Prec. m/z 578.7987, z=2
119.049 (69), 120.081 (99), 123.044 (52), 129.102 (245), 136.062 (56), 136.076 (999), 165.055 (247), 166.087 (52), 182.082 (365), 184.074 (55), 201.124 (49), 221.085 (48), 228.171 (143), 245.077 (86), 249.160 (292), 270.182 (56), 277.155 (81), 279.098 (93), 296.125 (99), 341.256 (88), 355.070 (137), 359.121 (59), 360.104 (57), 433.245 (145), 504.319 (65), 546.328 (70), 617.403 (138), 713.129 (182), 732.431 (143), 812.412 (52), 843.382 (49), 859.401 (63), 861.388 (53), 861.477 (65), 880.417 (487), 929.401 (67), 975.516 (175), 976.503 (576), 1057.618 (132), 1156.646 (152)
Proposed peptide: VKIYLDENY
Match confidence: firm
Mods: none
Elemental formula: C54H81N11O17
Theoretical neutral mass: 1155.5812 Da
Precursor error: +1.4 ppm
Backbone bonds with an ion: 7 of 8
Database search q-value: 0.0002
Source protein: Integral membrane protein 2C (ITM2C, Q9NQX7)
Species: Homo sapiens
Stretches of unproven order: V1-K2
Labelled peaks:
119.049 69 ?
120.081 99 ?
123.044 52 ?
129.102 245 ?
136.062 56 ?
136.076 999 imm. Y
165.055 247 ?
166.087 52 ?
182.082 365 y1
184.074 55 ?
201.124 49 ?
221.085 48 ?
228.171 143 b2
245.077 86 ?
249.160 292 ?
270.182 56 ?
277.155 81 ?
279.098 93 y2-NH3
296.125 99 y2
341.256 88 b3
355.070 137 ?
359.121 59 DEN internal
360.104 57 ?
433.245 145 ?
504.319 65 b4
546.328 70 ?
617.403 138 b5
713.129 182 ?
732.431 143 b6
812.412 52 ?
843.382 49 ?
859.401 63 ?
861.388 53 ?
861.477 65 b7
880.417 487 ?
929.401 67 ?
975.516 175 b8
976.503 576 ?
1057.618 132 ?
1156.646 152 ?

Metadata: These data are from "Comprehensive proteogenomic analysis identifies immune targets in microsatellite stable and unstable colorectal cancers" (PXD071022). Sample origin: Homo sapiens. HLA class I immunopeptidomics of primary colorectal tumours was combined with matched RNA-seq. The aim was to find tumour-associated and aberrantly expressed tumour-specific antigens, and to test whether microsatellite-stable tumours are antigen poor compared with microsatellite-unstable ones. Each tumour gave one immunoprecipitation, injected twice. The sample: material: primary tumor tissue (colon); clinical group: colorectal adenocarcinoma; extract: HLA class I peptides (W6/32 immunoprecipitation). Peptides analyzed as is, no protease digest. The instrument in this experiment was Orbitrap Ascend.